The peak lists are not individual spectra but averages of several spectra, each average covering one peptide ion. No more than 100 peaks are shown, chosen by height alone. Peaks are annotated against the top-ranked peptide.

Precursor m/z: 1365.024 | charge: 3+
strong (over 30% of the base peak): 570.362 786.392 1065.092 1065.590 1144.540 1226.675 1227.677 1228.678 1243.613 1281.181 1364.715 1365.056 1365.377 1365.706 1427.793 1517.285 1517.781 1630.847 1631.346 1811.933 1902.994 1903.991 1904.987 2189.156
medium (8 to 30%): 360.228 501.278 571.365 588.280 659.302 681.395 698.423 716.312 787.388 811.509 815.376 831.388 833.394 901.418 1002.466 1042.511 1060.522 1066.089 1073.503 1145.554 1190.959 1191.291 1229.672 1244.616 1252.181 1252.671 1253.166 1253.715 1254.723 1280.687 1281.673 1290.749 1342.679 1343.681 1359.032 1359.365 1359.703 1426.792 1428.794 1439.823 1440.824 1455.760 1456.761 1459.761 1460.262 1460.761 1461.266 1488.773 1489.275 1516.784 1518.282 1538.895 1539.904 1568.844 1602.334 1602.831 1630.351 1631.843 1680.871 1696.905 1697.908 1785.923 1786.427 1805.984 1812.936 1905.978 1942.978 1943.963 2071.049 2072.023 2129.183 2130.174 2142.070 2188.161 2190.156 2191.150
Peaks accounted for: y3 at 360.228; y5 at 570.362; y6 at 698.423; y7 at 811.509; y30^2+ at 1488.773; y33^2+ at 1602.334; y34^2+ at 1630.847; y38^2+ at 1785.923; b10 at 833.394; b13 at 1060.522; y6-NH3 at 681.395; b8-H2O at 659.302; b9-H2O at 716.312; b10-H2O at 815.376; b13-H2O at 1042.511; precursor-H2O^3+ at 1359.032; y5 isotope at 571.365; precursor-H2O^3+ isotope at 1359.365; precursor-H2O^3+ 2nd isotope at 1359.703; y30^2+ isotope at 1489.275; y33^2+ isotope at 1602.831; y34^2+ isotope at 1631.346; y34^2+ 2nd isotope at 1631.843; y38^2+ isotope at 1786.427
First choice: FGGFGGPGGVGGLGGPGGFGPGGYPGGIHEVSVN[Deamidated]QSLLQPLNVK
ID confidence: 90%
Mods: deamidation on N34; Theoretical neutral mass: 4092.0494 Da; Matched intensity: 22%; Cleavages seen: 9 of 43

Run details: The specimen is from Escherichia coli. Peptides were fragmented with HCD.